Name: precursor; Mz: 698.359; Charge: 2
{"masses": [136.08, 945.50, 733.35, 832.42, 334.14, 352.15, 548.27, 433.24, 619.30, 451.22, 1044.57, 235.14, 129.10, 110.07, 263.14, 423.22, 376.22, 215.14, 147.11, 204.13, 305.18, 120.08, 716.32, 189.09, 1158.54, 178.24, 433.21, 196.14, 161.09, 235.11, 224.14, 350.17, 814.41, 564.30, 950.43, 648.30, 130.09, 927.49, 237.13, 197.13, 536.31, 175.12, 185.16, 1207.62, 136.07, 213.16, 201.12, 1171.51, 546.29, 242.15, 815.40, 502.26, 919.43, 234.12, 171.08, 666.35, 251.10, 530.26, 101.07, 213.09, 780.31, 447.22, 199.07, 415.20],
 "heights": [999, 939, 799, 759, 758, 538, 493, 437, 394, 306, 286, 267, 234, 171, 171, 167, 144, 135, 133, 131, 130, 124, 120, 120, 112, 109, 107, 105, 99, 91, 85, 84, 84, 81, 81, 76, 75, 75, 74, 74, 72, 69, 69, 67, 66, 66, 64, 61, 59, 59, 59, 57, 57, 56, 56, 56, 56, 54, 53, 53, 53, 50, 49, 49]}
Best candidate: TSYVLVNAN[Deamidated]GATGK
Chance of being right: 99%
Next best: n/a
Molecular formula: C60H98N16O22 | Share of listed intensity explained: 82% | Bond coverage: 12 of 13 | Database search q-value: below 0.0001 | Precursor neutral mass: 1394.703 Da
Peak labels:
- imm. Y, 136.08
- y10, 945.50
- y8, 733.35
- y9, 832.42
- b3-H2O, 334.14
- b3, 352.15
- y6, 548.27
- y5, 433.24
- y7, 619.30
- b4, 451.22
- y11, 1044.57
- internal-YV-CO, 235.14
- y1-H2O, 129.10
- internal-YV, 263.14
- a4, 423.22
- y4, 376.22
- y1, 147.11
- y2, 204.13
- y3, 305.18
- y8-NH3, 716.32
- b2, 189.09
- b4-H2O, 433.21
- a2, 161.09
- internal-SYV, 350.17
- y9-H2O, 814.41
- b5, 564.30
- y1-NH3, 130.09
- y10-H2O, 927.49
- a5, 536.31
- internal-VL-CO, 185.16
- y12, 1207.62
- internal-VL, 213.16
- b5-H2O, 546.29
- y9-NH3, 815.40
- b2-H2O, 171.08
- internal-SY, 251.10
- y6-H2O, 530.26

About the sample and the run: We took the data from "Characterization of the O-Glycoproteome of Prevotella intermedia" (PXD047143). The sample was sourced from Prevotella intermedia ATCC 25611 = DSM 20706. Recorded for this sample: strain: ATCC 25611. Protein cleavage by trypsin. Instrument of acquisition: Orbitrap Fusion Lumos.